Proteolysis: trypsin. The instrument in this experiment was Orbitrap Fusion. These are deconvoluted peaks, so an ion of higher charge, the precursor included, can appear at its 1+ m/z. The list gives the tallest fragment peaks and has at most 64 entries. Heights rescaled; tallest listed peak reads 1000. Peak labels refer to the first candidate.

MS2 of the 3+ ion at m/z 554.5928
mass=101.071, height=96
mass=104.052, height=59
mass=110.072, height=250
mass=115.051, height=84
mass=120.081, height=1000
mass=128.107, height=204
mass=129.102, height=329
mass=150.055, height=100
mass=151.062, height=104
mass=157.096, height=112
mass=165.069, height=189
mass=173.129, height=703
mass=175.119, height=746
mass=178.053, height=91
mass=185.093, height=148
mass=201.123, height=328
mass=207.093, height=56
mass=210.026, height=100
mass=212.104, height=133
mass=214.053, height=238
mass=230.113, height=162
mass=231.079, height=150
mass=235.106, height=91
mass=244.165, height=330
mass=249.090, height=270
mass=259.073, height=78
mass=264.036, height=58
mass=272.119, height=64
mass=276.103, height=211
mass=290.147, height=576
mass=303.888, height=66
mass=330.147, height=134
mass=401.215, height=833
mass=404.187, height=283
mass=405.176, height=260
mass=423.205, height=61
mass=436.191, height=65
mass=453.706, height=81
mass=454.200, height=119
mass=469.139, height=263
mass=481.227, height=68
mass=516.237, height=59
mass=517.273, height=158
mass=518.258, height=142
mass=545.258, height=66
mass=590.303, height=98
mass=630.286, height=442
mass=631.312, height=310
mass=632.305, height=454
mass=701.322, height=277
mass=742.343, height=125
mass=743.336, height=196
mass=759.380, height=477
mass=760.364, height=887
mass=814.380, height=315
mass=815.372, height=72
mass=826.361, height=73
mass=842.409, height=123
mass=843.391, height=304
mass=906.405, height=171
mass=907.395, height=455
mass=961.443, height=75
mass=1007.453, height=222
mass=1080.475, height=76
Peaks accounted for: 175.119 [y1], 401.215 [y3], 516.237 [y4], 630.286 [y5], 701.322 [y6], 814.380 [b9], 961.443 [b10], 481.227 [b10^2], 101.071 [imm Q], 120.081 [imm F]
Match: KGGQQSGGNFANDPER
Confidence in the match: 90%
Molecular formula: C67H104N24O26; Monoisotopic mass: 1660.7554 Da; Mass error: +0.7 ppm; Cleavages seen: 6 of 15; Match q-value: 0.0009; Order not fixed by the main ion series: K1-N9, P14-E15